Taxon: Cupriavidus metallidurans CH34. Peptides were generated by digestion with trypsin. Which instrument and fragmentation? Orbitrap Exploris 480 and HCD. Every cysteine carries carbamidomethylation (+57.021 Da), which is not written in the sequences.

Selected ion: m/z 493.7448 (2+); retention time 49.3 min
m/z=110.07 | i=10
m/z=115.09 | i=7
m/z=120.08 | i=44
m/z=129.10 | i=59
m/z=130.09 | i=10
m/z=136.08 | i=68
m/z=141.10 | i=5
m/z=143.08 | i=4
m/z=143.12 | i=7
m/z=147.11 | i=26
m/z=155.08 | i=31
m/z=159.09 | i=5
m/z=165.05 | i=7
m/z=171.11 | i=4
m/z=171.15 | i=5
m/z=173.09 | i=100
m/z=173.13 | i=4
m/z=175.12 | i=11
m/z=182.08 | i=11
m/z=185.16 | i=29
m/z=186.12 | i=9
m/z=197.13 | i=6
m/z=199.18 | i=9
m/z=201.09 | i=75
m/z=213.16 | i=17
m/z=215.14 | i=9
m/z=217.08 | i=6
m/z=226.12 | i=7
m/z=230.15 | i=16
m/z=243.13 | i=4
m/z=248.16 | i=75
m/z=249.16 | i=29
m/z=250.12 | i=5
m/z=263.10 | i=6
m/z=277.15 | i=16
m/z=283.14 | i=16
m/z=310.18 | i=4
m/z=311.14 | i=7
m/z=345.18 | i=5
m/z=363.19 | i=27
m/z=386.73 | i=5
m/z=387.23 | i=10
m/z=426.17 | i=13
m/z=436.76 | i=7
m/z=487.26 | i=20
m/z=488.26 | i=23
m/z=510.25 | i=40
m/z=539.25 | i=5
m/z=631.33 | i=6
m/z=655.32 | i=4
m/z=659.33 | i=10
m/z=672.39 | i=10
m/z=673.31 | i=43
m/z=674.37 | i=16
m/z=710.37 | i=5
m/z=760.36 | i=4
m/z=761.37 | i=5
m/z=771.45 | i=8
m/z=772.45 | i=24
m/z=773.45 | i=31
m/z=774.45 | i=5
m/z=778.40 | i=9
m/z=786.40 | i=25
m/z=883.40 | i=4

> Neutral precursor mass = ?
First m/z − 1.00728, then × 2: 985.475 Da.

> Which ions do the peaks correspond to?
* 173.09 = a2
* 201.09 = b2
* 248.16 = y2
* 136.08 = Imm-Y
* 129.10 = y1-H2O
* 120.08 = Imm-F
* 510.25 = y4
* 249.16 = int. IY-CO
* 363.19 = y3
* 147.11 = y1
* 786.40 = y6
* 277.15 = int. IY
* 230.15 = y2-H2O
* 283.14 = int. YF-CO
* 426.17 = int. YFD
* 130.09 = y1-NH3
* 215.14 = int. EI-CO
* 311.14 = int. YF
* 217.08 = int. DT
* 263.10 = int. FD
* 345.18 = y3-H2O
* 539.25 = int. IYFD
* 243.13 = int. EI

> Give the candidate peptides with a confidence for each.
AEIYFDTK
Certainty: confident

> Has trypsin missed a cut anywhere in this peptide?
No site was missed.

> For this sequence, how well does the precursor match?
By calculation the m/z is 493.7451, which means an error of -0.6 ppm.

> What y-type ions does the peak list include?
y1, y2, y3, y4 and y6.